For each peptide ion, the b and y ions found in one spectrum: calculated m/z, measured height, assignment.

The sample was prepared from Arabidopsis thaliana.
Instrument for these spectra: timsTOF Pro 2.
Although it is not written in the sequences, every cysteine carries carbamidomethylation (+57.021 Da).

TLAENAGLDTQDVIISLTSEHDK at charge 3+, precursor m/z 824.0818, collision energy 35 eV
415.219	999 [b4]
600.299	384 [b6]
716.321	545 [y6]
829.405	328 [y7]
916.437	810 [y8]
935.973	580 [y17(2+)]
986.479	664 [b10]
1028.513	573 [y19(2+)]
1029.521	601 [y9]
1093.035	629 [y20(2+)]
1128.553	489 [y21(2+)]
1142.605	573 [y10]
1229.564	426 [b12]
1328.633	475 [b13]
1441.717	259 [b14]

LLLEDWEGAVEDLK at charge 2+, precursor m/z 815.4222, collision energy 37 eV
227.175	999 [b2]
340.259	457 [b3]
375.224	503 [y3]
469.302	968 [b4]
504.266	999 [y4]
584.329	837 [b5]
603.335	891 [y5]
731.393	604 [y7]
770.408	527 [b6]
860.436	767 [y8]
899.451	341 [b7]
1046.515	558 [y9]
1126.578	844 [b10]
1161.542	666 [y10]
1290.585	480 [y11]
1403.669	627 [y12]

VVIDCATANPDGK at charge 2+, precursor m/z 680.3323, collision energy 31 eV
312.228	359 [b3]
416.214	854 [y4]
427.255	503 [b4]
530.257	610 [y5]
587.286	412 [b5]
601.294	564 [y6]
702.342	854 [y7]
759.371	412 [b7]
773.379	999 [y8]
830.408	427 [b8]
933.409	671 [y9]
944.451	275 [b9]
1048.436	633 [y10]
1161.521	442 [y11]